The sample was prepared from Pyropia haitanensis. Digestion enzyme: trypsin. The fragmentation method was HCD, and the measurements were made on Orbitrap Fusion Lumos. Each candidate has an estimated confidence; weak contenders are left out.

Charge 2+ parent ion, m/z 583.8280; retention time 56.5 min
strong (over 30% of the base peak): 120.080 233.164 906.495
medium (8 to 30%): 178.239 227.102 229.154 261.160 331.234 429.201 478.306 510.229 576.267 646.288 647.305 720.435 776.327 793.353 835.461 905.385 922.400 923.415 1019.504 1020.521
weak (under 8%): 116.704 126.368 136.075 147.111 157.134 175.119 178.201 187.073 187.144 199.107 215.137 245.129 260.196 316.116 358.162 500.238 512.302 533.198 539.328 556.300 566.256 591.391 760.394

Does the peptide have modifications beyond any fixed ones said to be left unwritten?
The answer is no.

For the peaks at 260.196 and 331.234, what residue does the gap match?
A gap of 71.038 fits alanine (A), residue mass 71.037.

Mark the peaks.
mz,ion
120.080,immonium F
147.111,y1
187.073,internal AD
233.164,a2
260.196,y2
261.160,b2
316.116,internal ADE
331.234,y3
358.162,internal DEL
429.201,internal LADE
478.306,y4
576.267,b5
591.391,y5
720.435,y6
835.461,y7
906.495,y8
1020.521,b9

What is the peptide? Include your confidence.
FLADELFALK
Probability: 99%
Competing matches: nothing close

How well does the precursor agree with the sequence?
Referenced to the computed m/z of 583.8264, the error is +2.7 ppm.

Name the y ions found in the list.
y1, y2, y3, y4, y5, y6, y7 and y8.

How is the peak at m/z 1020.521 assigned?
m/z 1020.521 is identified as b9, representing the first 9 residues (FLADELFAL), charge 1+.